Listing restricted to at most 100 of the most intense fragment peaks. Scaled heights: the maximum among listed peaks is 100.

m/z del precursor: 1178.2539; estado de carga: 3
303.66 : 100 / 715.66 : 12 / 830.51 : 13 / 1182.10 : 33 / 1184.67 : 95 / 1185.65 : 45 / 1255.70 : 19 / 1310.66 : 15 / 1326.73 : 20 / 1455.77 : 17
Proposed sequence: ITDANGNEVTGVSVDNYTNLEAAPQEIRDVLSK
Conf.: tentative
Precursor neutral mass: 3531.740 Da
Fragment matches:
- 830.51: y7
- 1184.67: y10
- 1255.70: y11
- 1326.73: y12
- 1455.77: y13

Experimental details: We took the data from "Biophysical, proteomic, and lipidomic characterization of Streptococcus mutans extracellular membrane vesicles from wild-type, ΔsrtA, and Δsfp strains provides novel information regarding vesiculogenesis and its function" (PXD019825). Organism of origin: Streptococcus mutans serotype C. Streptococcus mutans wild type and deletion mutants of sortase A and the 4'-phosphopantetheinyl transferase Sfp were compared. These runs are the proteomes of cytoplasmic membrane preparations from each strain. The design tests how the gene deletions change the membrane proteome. Conditions of this sample: material: cytoplasmic membrane; medium: Terleckyj defined medium; genotype: wild type. Digestion was done with trypsin. Spectra from Q Exactive HF.